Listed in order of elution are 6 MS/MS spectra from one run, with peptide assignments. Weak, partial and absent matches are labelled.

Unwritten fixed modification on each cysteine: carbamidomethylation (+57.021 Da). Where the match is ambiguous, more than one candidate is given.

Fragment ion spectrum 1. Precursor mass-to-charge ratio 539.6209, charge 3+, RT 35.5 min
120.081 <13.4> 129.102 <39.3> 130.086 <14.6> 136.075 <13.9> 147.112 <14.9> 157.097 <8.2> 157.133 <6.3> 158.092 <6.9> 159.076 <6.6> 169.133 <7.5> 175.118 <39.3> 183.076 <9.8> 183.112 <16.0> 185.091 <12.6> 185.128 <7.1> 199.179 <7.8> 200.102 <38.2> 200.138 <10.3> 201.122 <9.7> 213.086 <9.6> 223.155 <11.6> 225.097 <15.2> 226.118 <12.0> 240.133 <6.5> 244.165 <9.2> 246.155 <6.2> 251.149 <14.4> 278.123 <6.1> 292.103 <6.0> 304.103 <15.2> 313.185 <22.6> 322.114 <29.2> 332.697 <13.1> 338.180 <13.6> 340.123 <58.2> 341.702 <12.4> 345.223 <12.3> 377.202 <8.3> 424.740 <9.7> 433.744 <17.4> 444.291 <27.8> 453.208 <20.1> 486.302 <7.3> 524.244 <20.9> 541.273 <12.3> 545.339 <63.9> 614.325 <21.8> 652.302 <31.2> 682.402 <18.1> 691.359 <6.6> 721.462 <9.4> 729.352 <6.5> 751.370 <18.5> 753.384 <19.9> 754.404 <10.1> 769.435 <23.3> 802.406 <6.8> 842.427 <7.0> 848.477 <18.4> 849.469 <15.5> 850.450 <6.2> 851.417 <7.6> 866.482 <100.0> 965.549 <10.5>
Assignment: [Acetyl]-CHLAQVPSHTVVAR (90%)
Modified residues: acetylation on the N-terminus; Calculated monoisotopic mass: 1615.8253 Da; Error: +9.6 ppm
Fragment ions:
y8: 866.48
y5: 545.34
y1: 175.12
y4: 444.29
y7: 769.44
int LAQ: 313.19
y8-H2O: 848.48
y6: 682.40
y8++: 433.74
int HTV: 338.18
y6-H2O++: 332.70
y6++: 341.70
y3: 345.22
y9: 965.55
y8-H2O++: 424.74
y1-NH3: 158.09
y2: 246.16

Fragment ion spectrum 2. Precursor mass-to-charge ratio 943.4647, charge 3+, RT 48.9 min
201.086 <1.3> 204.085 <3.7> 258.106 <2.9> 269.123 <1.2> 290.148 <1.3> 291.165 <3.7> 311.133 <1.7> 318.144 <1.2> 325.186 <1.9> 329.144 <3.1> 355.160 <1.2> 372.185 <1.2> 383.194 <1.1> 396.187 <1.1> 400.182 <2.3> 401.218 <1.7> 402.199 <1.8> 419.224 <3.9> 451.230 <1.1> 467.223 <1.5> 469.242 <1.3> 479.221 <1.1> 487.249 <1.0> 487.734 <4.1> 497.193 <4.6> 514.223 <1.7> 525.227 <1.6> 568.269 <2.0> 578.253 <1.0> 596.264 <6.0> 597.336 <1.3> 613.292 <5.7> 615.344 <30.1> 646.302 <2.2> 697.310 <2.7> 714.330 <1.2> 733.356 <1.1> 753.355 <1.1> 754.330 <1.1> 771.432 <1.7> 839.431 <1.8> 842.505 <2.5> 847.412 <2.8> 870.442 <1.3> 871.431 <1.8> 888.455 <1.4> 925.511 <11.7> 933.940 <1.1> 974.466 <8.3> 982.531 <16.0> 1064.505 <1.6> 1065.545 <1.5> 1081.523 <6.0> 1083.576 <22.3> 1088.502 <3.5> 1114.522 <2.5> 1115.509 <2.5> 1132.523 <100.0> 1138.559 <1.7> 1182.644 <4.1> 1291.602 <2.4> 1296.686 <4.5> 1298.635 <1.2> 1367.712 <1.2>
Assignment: VEFDVVEGEKGAEAANVTGPGGVPVQGSK with an M+1 precursor (80%) / VEFDVVEGEKGAEAAN[Deamidated]VTGPGGVPVQGSK (10%)
Fragment ions (top candidate):
y6: 615.34
y12: 1083.58
y11: 982.53
y10: 925.51
y14: 1296.69
y13: 1182.64
y4: 419.22
y3: 291.17
int GAEA: 329.14
int GAE: 258.11
int PVQ: 325.19
y4-NH3: 402.20
y19-H2O++: 839.43
y8: 771.43
int PVQGS: 469.24
y6-H2O: 597.34
y15: 1367.71
int GPGG: 269.12
int GEKG: 372.19

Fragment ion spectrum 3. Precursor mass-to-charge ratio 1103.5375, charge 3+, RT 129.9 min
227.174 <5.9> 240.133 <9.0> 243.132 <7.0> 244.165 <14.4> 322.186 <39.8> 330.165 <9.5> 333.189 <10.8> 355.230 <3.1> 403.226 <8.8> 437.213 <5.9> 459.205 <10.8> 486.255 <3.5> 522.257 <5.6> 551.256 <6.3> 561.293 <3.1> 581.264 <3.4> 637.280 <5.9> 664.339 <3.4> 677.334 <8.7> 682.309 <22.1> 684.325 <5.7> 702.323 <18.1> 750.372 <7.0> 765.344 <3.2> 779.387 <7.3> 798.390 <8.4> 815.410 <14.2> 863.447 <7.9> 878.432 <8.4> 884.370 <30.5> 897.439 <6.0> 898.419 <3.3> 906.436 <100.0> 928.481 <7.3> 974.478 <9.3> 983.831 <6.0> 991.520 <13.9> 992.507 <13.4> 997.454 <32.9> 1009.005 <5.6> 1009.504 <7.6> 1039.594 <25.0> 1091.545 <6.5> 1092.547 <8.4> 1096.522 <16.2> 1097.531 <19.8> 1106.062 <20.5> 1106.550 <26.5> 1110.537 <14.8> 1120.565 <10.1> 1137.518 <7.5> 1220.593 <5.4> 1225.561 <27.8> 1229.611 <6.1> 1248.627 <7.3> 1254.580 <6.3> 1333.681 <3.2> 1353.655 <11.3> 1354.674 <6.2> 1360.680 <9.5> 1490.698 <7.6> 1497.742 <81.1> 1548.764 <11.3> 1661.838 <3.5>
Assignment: [Carbamyl]-EINRVYKEMYKTDLEKDIISDTSGDFR (90%)
Modified residues: carbamylation on the N-terminus; Calculated monoisotopic mass: 3307.6031 Da; Error: -3.7 ppm
Fragment ions:
y16++: 906.44
b11: 1497.74
y2: 322.19
y9: 997.45
y8: 884.37
y11: 1225.56
y6: 682.31
p-H2O+++: 1097.53
y10: 1110.54
y12: 1353.66
int TDLE: 459.21
int TDL: 330.17
y12++: 677.33
y14++: 798.39
int LE: 243.13
y3: 437.21
int II: 227.17
int DLEK: 486.26
y5: 581.26

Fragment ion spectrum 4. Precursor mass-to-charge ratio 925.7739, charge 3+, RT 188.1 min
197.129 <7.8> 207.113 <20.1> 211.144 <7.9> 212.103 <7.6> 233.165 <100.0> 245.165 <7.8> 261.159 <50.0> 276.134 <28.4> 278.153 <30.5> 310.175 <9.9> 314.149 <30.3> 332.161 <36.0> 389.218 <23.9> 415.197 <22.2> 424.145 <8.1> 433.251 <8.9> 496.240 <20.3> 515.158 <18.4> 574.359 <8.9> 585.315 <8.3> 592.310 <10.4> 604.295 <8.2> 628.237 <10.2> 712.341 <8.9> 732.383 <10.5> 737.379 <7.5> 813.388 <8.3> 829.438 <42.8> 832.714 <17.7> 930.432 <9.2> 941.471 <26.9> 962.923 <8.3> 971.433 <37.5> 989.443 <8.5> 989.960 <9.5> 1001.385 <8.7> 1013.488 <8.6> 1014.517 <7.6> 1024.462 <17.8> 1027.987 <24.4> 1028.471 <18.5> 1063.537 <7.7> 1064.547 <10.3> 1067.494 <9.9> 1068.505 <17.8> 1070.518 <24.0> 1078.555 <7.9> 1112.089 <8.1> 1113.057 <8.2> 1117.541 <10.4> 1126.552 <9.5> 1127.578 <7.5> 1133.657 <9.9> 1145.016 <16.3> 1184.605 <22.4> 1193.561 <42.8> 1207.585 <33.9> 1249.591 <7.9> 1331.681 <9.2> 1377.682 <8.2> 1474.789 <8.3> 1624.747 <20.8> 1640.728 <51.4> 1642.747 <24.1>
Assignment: LFQPSFLGMESCGIHETTFNSIMK with an M+1 precursor (90%)
Modified residues: only the fixed ones; Calculated monoisotopic mass: 2773.2914 Da
Fragment ions:
a2: 233.17
b2: 261.16
y21++: 1193.56
y17++: 971.43
int PSF: 332.16
y10: 1207.59
y2: 278.15
int PSF-H2O: 314.15
int FQ: 276.13
y8: 941.47
y18++: 1027.99
y9: 1070.52
b3: 389.22
y14: 1624.75
y20++: 1145.02
y5: 592.31
y17-NH3++: 962.92
y10++: 604.30
y12: 1377.68

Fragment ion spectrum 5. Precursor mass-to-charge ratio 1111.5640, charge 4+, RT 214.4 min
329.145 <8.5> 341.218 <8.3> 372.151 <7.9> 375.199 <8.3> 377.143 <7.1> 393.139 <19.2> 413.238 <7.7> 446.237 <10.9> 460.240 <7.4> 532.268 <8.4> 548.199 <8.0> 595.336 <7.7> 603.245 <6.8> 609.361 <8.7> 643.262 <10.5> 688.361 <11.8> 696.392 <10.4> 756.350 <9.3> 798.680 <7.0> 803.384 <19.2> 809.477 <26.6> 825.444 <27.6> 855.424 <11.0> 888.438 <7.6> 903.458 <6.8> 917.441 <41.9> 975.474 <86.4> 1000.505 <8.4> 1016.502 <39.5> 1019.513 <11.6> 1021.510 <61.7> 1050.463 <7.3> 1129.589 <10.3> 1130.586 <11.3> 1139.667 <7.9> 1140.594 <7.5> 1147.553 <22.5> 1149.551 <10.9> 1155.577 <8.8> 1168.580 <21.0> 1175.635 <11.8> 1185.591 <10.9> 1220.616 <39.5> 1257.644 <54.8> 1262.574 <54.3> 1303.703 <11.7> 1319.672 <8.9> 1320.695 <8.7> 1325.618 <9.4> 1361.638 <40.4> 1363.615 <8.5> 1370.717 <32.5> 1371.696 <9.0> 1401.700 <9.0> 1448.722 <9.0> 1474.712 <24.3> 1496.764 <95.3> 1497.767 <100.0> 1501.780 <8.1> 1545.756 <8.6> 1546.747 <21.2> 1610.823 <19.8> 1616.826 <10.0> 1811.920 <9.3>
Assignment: [Acetyl]-LYQSNTILRHLGRTLGLYGKDQQEAALVDMVNDGVEDLR (90%)
Modified residues: acetylation on the N-terminus; Calculated monoisotopic mass: 4442.2652 Da; Error: -8.6 ppm
Fragment ions:
y28+++: 1021.51
y11: 1262.57
y8: 917.44
y12: 1361.64
y9: 1016.50
y13: 1474.71
y10: 1147.55
y7: 803.38
y6: 688.36
y15: 1616.83
b32-H2O++: 1811.92
y14: 1545.76
int QEA: 329.15
y4: 532.27
int DQQ: 372.15
y19-NH3++: 1050.46

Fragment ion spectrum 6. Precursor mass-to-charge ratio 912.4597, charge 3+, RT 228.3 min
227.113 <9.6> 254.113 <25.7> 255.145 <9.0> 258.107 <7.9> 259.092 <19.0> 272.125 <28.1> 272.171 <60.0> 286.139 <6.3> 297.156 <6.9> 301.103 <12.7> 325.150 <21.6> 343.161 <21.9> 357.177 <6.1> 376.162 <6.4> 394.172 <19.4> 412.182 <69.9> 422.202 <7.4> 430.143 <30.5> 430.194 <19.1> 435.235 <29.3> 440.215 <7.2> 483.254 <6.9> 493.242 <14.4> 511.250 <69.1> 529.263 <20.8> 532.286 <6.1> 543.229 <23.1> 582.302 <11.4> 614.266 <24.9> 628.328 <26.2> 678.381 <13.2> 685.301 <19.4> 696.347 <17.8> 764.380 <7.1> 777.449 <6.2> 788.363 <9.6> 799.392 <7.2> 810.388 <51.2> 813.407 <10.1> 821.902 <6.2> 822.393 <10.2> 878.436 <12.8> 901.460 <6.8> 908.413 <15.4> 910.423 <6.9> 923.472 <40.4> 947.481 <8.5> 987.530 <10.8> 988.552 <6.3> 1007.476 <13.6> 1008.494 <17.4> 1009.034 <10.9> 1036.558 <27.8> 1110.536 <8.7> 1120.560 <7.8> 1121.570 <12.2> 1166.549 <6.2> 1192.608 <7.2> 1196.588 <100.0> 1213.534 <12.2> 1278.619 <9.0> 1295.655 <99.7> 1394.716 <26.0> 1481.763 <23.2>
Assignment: [Carbamyl]-PPSDEQLKSGTASVVCLLNNFYPR (99%)
Modified residues: carbamylation on the N-terminus; Calculated monoisotopic mass: 2734.3385 Da; Error: +6.9 ppm
Fragment ions:
y9: 1196.59
y10: 1295.66
y2: 272.17
y6: 810.39
y7: 923.47
y3: 435.24
y8: 1036.56
y11: 1394.72
y12: 1481.76
b3: 325.15
y5: 696.35
b9-H2O: 1007.48
y4: 582.30
y2-NH3: 255.15
y10-NH3: 1278.62
int EQ: 258.11
a3: 297.16
int NNF: 376.16

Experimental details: Species of origin: Homo sapiens. Recorded for this sample: material: colon mucosa biopsy; clinical group: rheumatoid arthritis, gastrointestinal healthy; method: label-free LC-MS/MS, Q Exactive Plus, positive DDA. The technique used to fragment the peptides was HCD.